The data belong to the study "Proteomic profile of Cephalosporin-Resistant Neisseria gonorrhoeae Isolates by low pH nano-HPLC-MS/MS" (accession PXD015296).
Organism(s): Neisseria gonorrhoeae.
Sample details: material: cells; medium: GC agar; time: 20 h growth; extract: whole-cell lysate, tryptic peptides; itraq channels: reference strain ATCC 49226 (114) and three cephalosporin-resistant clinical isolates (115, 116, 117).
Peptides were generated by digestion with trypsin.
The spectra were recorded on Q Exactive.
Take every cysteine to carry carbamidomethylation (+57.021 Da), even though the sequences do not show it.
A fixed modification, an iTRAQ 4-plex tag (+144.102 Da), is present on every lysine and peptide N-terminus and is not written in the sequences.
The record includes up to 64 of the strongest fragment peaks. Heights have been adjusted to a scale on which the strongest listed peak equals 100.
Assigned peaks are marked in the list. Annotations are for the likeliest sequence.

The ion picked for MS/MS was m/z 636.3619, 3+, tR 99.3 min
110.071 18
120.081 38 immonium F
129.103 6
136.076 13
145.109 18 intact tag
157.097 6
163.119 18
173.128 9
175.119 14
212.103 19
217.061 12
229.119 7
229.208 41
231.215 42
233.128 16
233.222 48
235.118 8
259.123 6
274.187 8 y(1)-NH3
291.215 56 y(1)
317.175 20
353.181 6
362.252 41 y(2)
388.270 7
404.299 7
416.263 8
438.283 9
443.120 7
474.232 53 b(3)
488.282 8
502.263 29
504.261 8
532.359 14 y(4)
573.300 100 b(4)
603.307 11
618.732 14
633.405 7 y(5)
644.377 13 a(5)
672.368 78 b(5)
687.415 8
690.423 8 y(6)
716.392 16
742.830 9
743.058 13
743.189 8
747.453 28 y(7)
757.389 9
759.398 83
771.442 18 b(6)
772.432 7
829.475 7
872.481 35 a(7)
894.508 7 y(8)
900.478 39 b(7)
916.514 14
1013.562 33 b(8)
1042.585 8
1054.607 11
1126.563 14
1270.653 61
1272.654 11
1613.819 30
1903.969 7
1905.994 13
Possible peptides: {"DVDVVVELFGGTGIAK": "confident, 99%"}
Theoretical neutral mass: 1906.0655 Da
Mass error: -0.9 ppm
Cleavages seen: 12 of 15
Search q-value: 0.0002
Order not fixed by the main ion series: D1-D3, G13-I14